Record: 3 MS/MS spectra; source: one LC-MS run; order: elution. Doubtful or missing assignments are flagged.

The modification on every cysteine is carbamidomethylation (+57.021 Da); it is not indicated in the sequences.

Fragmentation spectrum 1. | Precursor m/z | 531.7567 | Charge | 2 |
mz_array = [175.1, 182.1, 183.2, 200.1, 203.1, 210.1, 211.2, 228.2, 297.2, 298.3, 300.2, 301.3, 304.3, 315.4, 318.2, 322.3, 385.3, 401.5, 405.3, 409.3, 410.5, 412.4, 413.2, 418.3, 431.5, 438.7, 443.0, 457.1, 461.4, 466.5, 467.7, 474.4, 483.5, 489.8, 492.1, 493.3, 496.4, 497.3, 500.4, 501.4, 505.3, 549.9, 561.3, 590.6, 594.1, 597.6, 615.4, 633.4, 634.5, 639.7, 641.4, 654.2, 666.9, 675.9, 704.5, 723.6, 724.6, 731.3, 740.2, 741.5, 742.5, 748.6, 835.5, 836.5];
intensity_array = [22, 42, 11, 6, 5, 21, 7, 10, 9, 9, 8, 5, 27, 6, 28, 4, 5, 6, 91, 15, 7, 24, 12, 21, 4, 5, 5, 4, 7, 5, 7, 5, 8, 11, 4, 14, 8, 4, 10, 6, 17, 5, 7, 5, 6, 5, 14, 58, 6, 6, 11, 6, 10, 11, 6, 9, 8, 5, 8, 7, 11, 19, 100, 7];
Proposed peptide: QVSDDLTER (0.98)
Modified residues: none
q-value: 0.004
Fragment assignments: y1 +R = 175.1, y2 +E = 304.3, y3 +T = 405.3, y5 +DL = 633.4, y6 +D = 748.6, y7 +S = 835.5, y7++ = 418.3, b2 +QV = 228.2, b3 +S = 315.4, y4-H2O = 500.4, y5-H2O = 615.4, b2-H2O = 210.1, b3-H2O = 297.2, b6-NH3 = 641.4, b7-H2O = 741.5, y5 isotope = 634.5, y7 isotope = 836.5

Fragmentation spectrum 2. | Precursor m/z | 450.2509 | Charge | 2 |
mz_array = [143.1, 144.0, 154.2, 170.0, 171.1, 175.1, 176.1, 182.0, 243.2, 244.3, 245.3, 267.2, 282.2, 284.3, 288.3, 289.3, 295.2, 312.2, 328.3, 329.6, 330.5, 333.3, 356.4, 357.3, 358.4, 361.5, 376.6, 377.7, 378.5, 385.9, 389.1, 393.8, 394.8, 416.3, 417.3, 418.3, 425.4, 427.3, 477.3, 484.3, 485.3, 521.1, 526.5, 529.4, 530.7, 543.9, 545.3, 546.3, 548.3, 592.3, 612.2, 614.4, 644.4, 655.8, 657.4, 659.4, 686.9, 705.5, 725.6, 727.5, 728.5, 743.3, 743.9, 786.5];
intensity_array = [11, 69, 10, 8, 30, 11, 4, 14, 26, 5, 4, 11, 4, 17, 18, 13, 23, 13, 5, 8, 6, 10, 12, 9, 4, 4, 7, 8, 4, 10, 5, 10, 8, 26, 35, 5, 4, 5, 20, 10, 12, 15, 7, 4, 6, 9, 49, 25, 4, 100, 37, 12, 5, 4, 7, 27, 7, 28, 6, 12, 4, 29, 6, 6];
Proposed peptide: ATDQPVLR (0.35)
Fragment assignments: y1 +R = 175.1, y2 +L = 288.3, y4 +PV = 484.3, y6 +DQ = 727.5, b4 = 416.3, b7 +PVL = 725.6, y5 or b6 = 612.2, y6 isotope = 728.5

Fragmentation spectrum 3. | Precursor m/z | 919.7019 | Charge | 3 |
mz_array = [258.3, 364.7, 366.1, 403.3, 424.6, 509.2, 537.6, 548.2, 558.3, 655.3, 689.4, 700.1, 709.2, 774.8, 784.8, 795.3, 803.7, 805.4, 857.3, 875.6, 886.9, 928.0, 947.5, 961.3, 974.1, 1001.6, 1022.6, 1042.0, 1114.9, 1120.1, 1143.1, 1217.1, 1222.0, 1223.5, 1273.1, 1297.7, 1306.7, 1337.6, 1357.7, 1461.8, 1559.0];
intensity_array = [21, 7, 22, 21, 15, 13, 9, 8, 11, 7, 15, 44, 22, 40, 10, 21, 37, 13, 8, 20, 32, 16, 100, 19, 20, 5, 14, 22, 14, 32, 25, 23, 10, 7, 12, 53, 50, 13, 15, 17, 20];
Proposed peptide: unknown

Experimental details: The material is from Sus scrofa domesticus. The sample: strain: Pietrain; material: epididymal spermatozoa; health: mature fertile; fraction: gel band 17; extract: SDS extraction, SDS-PAGE in-gel tryptic digest. Proteins were cut into peptides with trypsin. Acquired on LTQ Orbitrap Velos with CID. Fragment masses are of low resolution, good to about 0.5 m/z.